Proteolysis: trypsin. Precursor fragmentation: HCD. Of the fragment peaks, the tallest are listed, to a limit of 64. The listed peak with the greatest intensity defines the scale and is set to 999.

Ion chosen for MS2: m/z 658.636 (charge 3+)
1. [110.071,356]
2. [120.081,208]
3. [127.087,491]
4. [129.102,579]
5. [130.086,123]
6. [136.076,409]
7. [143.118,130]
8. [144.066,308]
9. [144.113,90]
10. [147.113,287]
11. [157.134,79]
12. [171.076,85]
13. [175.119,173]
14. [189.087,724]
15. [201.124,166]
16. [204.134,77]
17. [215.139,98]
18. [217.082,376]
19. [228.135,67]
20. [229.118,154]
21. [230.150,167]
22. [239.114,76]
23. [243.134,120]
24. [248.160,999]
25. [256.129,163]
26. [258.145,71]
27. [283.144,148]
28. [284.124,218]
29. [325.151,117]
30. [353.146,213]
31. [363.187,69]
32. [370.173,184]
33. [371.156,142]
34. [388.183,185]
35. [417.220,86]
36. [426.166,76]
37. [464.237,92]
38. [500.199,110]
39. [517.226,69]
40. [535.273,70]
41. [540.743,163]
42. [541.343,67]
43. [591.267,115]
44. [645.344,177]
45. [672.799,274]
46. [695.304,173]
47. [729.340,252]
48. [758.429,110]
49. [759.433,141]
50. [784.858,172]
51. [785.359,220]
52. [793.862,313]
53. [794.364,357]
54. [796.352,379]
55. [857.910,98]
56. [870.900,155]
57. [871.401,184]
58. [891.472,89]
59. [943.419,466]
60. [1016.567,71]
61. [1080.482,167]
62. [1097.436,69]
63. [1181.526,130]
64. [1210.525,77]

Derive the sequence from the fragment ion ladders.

Taking the precursor at m/z 658.636 with its charge of 3+, we get a neutral mass of 1972.886 Da.

The y ladder begins at 19.018 (water plus a proton) and is read from the C-terminus:
y1 147.113: +128.095 = K
y2 248.160: +101.047 = T
y3 363.187: +115.027 = D
y4 464.237: +101.050 = T
y5 535.273: +71.036 = A
y6 695.304: +160.031 = C(+57.02)
y7 796.352: +101.048 = T
y8 943.419: +147.067 = F
y9 1080.482: +137.063 = H
y10 1181.526: +101.044 = T
Step from the final y ion to the whole peptide (MH+): 792.37 = a gap (residues unknown)

b ladder, starting at 1.007 for a proton, read from the N-terminus:
b ion 388.183: +387.176 = a gap (residues unknown)
b ion 517.226: +129.043 = E

Given the precursor mass, the b ion at 517.226 and the y ion at 1181.526 break bonds that are 276.15 apart: maybe L/I + Y; order not shown

Reading, N- to C-terminus: <gap 387.176>E<gap 276.15>THFTC(cam)ATDTK (unresolved stretches are given as masses).

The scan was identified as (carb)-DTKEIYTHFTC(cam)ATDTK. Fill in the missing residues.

(carb)-DTK weighs 387.175, for the gap of 387.176.
IY weighs 276.147, for the gap of 276.15.
Calculated mass 1972.884 Da; observed 1972.886 Da.

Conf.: firm
What each peak is: 147.113 (y1), 248.160 (y2), 363.187 (y3), 464.237 (y4), 535.273 (y5), 695.304 (y6), 796.352 (y7), 943.419 (y8), 1080.482 (y9), 540.743 (y9 2+), 1181.526 (y10), 591.267 (y10 2+), 672.799 (y11 2+), 729.340 (y12 2+), 793.862 (y13 2+), 857.910 (y14 2+), 388.183 (b3), 517.226 (b4), 129.102 (y1-H2O), 130.086 (y1-NH3), 230.150 (y2-H2O), 784.858 (y13-H2O 2+), 370.173 (b3-H2O), 371.156 (b3-NH3), 500.199 (b4-NH3), 189.087 (TD-CO internal), 215.139 (EI-CO internal), 217.082 (TD internal), 239.114 (TH internal), 243.134 (EI internal), 258.145 (KE internal), 110.071 (imm H), 120.081 (imm F), 136.076 (imm Y), 785.359 (y13-H2O 2+ M+1), 794.364 (y13 2+ M+1)